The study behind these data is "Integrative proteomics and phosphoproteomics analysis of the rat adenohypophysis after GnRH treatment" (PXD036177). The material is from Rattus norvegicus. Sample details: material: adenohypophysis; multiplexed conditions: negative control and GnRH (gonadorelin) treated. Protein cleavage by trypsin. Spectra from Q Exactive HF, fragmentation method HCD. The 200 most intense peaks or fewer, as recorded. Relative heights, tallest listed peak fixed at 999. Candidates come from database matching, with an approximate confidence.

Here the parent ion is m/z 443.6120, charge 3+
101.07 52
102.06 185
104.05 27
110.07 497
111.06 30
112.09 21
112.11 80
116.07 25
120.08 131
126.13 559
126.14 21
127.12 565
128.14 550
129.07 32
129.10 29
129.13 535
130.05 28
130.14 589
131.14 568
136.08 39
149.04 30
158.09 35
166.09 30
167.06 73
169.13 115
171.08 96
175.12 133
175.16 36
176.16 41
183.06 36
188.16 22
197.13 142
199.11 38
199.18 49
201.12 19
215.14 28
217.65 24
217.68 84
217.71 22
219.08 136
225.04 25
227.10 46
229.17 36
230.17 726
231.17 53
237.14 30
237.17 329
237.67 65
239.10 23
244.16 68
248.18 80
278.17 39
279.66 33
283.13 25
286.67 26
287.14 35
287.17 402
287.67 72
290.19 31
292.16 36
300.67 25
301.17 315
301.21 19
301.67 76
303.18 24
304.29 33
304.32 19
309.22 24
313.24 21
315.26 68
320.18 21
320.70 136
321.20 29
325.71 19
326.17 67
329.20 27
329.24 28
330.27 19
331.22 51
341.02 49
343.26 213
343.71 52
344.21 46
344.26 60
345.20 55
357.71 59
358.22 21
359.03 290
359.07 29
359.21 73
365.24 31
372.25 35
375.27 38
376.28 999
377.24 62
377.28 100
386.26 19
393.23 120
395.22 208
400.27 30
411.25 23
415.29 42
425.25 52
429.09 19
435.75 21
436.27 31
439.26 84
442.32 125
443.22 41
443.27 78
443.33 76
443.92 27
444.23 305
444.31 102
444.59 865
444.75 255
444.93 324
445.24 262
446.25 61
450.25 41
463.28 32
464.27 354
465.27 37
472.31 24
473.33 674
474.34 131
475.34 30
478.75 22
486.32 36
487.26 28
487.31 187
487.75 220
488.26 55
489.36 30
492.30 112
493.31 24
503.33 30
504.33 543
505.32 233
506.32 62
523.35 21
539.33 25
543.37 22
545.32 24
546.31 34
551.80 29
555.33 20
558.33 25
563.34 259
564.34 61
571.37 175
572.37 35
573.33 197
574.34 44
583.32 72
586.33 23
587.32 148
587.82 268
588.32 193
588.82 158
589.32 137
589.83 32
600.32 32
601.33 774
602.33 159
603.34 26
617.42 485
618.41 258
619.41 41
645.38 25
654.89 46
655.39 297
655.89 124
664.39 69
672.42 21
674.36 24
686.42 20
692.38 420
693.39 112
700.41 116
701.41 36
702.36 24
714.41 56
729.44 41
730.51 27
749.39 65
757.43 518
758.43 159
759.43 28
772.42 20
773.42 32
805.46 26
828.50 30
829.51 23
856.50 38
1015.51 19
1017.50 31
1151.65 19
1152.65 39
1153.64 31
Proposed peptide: [TMT6plex]-LVEEGVPK[TMT6plex]
Reliability: very likely
Lower-ranked matches: none
PTMs: a TMT 6/10/11-plex tag on the N-terminus and a TMT 6/10/11-plex tag on K8 | Elemental formula: C55[13C]8H107N11[15N]2O17 | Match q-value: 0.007 | Protein's organism: Rattus norvegicus | Order taken from the database: V2-E3
Assigned peaks: 102.06 imm(E), 126.13 tag reporter, 127.12 tag reporter, 128.14 tag reporter, 129.13 tag reporter, 130.14 tag reporter, 131.14 tag reporter, 230.17 whole tag, 231.17 whole tag M+1, 237.17 y2^2, 237.67 y2^2 M+1, 315.26 a1, 343.26 b1, 344.26 b1 M+1, 376.28 y1, 473.33 y2, 474.34 y2 M+1, 475.34 y2 M+2, 543.37 a3, 571.37 b3, 572.37 b3 M+1, 700.41 b4, 701.41 b4 M+1, 729.44 a5, 757.43 b5, 758.43 b5 M+1, 759.43 b5 M+2, 828.50 a6, 829.51 a6 M+1, 856.50 b6
Likely co-fragmented peptide: [TMT6plex]-FSHILQK[TMT6plex], 3+, precursor 444.28. Ions: 464.27 b2, 504.33 y2, 601.33 b3, 617.42 y3, 714.41 b4, 730.51 y4